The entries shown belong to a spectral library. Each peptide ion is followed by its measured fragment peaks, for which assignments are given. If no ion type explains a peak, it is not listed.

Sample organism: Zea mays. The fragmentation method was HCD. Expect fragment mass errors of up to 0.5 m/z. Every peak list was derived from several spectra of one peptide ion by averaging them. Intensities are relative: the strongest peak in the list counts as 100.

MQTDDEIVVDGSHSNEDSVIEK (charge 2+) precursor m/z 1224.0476
m=147.1;h=42 y1
m=243.0;h=28 b2-17
m=260.1;h=24 b2
m=276.3;h=35 y2
m=389.3;h=30 y3
m=488.4;h=33 y4
m=574.3;h=59 b5-17
m=720.6;h=29 b6
m=808.0;h=34 y15^2
m=833.5;h=42 b7
m=933.5;h=24 y8
m=986.5;h=36 y18^2
m=1014.4;h=28 b9-17
m=1020.5;h=41 y9
m=1021.5;h=26 y9 M+1
m=1129.5;h=28 b10-17
m=1157.7;h=40 y10
m=1158.6;h=47 y21^2
m=1215.4;h=49 prec-18^2
m=1244.7;h=28 y11
m=1301.6;h=88 y12
m=1302.7;h=44 y12 M+1
m=1416.7;h=94 y13
m=1417.6;h=23 y13 M+1
m=1515.8;h=100 y14
m=1516.8;h=65 y14 M+1
m=1615.0;h=48 y15
m=1615.9;h=43 y15 M+1
Confidence: 0.99

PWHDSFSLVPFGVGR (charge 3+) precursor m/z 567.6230
m=158.1;h=2 y1-17
m=175.2;h=6 y1
m=215.2;h=3 y2-17
m=316.8;h=23 y6^2
m=388.3;h=19 y4
m=389.2;h=4 y4 M+1
m=420.4;h=11 b7-18^2
m=429.4;h=6 b7^2
m=485.9;h=3 b8^2
m=535.4;h=24 y5
m=605.4;h=2 b5-18
m=614.4;h=3 y6-18
m=623.4;h=4 b5
m=624.3;h=2 b5 M+1
m=632.5;h=100 y6
m=633.4;h=31 y6 M+1
m=731.5;h=5 y7
m=732.5;h=2 y7 M+1
m=770.4;h=5 b6
m=771.5;h=3 b6 M+1
m=839.4;h=16 b7-18
m=840.5;h=8 b7-18 M+1
m=857.4;h=16 b7
m=858.4;h=5 b7 M+1
m=931.6;h=2 y9
m=952.5;h=11 b8-18
m=953.5;h=7 b8-18 M+1
m=970.6;h=14 b8
m=971.5;h=8 b8 M+1
m=1069.6;h=3 b9
m=1070.7;h=2 b9 M+1
Confidence: 0.99